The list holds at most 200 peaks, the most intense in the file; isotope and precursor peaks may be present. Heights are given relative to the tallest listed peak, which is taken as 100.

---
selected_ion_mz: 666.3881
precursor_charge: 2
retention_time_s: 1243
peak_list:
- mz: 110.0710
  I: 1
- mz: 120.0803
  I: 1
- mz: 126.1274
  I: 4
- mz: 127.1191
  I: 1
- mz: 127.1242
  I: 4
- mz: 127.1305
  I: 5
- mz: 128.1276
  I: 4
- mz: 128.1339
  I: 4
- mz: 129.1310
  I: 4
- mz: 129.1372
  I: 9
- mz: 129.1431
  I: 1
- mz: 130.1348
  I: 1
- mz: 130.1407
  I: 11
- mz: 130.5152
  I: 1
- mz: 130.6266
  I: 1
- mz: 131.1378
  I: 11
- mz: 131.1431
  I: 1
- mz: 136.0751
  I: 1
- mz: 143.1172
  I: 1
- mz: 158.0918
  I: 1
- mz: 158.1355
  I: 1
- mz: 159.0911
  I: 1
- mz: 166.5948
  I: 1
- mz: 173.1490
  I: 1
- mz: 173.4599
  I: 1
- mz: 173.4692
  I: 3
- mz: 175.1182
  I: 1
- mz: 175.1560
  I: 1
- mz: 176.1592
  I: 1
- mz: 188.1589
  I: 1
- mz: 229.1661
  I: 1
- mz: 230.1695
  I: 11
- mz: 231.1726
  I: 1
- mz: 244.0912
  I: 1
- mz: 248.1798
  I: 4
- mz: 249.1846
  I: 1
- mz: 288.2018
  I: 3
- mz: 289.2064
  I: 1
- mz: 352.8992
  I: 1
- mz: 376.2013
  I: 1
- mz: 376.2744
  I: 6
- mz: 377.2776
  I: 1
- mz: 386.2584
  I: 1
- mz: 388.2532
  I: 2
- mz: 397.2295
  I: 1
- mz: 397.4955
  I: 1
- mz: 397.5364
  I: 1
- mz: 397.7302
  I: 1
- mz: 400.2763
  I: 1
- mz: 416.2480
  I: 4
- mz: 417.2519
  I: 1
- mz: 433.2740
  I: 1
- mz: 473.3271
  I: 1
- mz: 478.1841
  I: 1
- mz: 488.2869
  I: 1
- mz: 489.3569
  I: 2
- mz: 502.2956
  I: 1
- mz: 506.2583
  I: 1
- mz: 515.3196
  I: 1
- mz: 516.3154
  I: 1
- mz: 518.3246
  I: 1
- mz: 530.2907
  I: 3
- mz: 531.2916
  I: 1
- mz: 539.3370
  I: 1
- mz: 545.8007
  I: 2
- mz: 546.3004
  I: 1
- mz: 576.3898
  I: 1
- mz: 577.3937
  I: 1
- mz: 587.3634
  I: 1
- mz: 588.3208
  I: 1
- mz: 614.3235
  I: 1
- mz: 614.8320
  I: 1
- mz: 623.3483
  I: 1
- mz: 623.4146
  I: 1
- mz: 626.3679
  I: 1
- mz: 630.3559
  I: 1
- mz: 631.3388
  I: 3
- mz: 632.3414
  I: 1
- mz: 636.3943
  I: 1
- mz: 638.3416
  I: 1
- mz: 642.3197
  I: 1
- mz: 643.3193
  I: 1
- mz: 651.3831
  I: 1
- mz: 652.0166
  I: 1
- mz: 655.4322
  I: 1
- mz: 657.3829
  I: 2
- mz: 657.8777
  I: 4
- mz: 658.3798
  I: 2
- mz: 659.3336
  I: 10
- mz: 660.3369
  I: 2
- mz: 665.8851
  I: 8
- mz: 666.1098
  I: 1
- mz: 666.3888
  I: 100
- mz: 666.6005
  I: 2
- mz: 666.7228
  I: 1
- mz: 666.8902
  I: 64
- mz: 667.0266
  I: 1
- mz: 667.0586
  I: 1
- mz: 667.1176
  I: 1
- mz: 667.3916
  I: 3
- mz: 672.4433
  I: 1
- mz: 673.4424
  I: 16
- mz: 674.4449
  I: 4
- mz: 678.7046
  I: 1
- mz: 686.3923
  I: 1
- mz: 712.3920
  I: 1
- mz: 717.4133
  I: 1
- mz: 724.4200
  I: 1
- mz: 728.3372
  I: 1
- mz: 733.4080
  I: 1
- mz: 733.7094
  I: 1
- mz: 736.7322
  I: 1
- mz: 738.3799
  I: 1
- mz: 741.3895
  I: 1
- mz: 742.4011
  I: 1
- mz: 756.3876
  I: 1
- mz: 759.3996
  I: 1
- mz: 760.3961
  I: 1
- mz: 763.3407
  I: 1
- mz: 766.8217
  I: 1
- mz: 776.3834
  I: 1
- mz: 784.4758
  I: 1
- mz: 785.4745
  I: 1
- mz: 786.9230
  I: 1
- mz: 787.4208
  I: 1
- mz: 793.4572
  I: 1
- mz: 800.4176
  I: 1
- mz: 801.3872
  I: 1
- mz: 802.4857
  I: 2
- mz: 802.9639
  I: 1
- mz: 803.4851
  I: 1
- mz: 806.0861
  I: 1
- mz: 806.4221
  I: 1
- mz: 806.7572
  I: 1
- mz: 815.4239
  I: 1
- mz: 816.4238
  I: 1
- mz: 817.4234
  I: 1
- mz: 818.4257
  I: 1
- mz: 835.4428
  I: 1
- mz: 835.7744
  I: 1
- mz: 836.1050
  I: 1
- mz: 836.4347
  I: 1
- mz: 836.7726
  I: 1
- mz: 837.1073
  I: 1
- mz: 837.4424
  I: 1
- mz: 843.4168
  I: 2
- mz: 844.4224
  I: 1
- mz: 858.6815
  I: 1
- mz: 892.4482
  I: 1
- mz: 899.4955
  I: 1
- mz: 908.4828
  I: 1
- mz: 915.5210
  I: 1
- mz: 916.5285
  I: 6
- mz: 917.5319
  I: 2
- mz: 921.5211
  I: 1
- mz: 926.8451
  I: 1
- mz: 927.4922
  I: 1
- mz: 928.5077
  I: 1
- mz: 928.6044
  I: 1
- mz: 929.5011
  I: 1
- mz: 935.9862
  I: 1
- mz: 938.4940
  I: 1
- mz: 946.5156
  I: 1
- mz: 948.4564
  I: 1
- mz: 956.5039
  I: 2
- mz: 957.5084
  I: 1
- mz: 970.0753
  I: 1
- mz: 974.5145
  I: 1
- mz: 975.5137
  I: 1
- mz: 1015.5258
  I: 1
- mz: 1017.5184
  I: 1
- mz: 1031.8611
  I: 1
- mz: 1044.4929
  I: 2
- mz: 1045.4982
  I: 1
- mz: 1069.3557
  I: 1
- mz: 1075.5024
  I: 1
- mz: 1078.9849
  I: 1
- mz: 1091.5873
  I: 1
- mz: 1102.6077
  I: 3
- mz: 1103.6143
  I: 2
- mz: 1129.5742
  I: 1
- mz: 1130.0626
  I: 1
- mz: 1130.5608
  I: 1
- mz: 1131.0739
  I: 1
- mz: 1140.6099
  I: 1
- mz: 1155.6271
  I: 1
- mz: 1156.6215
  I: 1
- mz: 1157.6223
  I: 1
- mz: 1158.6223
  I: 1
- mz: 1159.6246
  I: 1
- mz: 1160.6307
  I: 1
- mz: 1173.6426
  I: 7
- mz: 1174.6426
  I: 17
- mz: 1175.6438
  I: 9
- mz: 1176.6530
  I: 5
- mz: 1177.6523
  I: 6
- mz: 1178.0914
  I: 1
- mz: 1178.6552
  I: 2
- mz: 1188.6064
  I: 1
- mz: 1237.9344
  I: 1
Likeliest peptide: (tmt)-WNEPSIK(tmt)
Chance of being right: 99%
Formula: C56[13C]8H100N12[15N]2O16; Precursor error: -2.6 ppm; Matched intensity: 71%; Cleavages seen: 6 of 6; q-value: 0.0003; Protein match: N-acetyltransferase-like protein (CTHT_0064840, G0SG30); Residues: 148-154; Organism: Chaetomium thermophilum; Measured neutral mass: 1330.762 Da; Residues whose order the peaks leave open: none
Fragment annotation:
p^2 666.3888
p^2+i 666.8902
y4 673.4424
tag ion 230.1695
reporter ion 130.1407
reporter ion 131.1378
b3 659.3336
reporter ion 129.1372
y1 376.2744
y6 916.5285
reporter ion 127.1305
reporter ion 128.1339
reporter ion 126.1274
y4+i 674.4449
reporter ion 129.1310
reporter ion 127.1242
reporter ion 128.1276
b1 416.2480
p-NH3^2 657.8777
b2 530.2907
a3 631.3388
b3+i 660.3369
y6+i 917.5319
b6 956.5039
p-H2O^2 657.3829
y5 802.4857
b5 843.4168
a1 388.2532
y2 489.3569
p-NH3^2+i 658.3798
y5-H2O 784.4758
a6 928.5077
y3 576.3898
b6+i 957.5084
a3+i 632.3414
y6-NH3 899.4955
a2 502.2956
tag ion+i 231.1726
b5+i 844.4224
reporter ion 130.1348
b4 756.3876
y1+i 377.2776
b1+i 417.2519
b2+i 531.2916
y4-H2O 655.4322
y5+i 803.4851
a5 815.4239
y5-H2O+i 785.4745
reporter ion 129.1431
b6-H2O 938.4940
int(NE) 244.0912
reporter ion 131.1431
a5+i 816.4238
y3+i 577.3937
b4-H2O 738.3799
reporter ion 127.1191
imm(W) 159.0911

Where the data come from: The sample material stems from Thermochaetoides thermophila. Conditions of this sample: strain: CGMCC 3.17990; material: mycelium; medium: CCM medium; time: 3 days growth; temperature: 30, 50 and 55 °C mixed in one TMT set; fraction: 7. Enzyme used for proteolysis: trypsin. Run on Q Exactive Plus, fragmented with HCD.